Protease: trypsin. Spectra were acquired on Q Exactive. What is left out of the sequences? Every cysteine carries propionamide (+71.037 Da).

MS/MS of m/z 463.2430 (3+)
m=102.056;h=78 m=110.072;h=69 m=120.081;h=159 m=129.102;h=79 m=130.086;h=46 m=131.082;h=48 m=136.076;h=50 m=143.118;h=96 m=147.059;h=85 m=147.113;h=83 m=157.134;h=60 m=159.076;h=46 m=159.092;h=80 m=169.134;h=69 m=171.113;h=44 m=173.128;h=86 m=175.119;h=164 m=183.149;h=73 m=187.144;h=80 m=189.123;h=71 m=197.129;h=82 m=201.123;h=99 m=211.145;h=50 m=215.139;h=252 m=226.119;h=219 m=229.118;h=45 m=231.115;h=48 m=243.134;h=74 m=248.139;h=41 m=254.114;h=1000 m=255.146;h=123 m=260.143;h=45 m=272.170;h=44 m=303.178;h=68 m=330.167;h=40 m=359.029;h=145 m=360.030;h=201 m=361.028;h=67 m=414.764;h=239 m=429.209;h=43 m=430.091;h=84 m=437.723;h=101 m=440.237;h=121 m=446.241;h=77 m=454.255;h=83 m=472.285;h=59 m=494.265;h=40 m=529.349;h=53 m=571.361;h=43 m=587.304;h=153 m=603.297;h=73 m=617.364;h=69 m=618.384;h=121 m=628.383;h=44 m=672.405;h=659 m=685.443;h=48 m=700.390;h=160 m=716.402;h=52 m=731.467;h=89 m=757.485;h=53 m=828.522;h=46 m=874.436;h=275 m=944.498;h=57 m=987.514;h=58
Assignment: LESAICLFHQR
Conf.: 99%
Modifications: only the fixed ones
Molecular formula: C61H98N18O17S
Mass error: -0.5 ppm
Explained intensity: 26%
Backbone bonds with an ion: 9 of 10
Residues the ladder does not order: L1-E2
Annotated peaks: 175.119 y(1) | 303.178 y(2) | 440.237 y(3) | 587.304 y(4) | 700.390 y(5) | 874.436 y(6) | 437.723 y(6)(2+) | 987.514 y(7) | 494.265 y(7)(2+) | 243.134 b(2) | 330.167 b(3) | 429.209 y(6)-17(2+) | 215.139 a(2) | 102.056 imm. E | 110.072 imm. H | 120.081 imm. F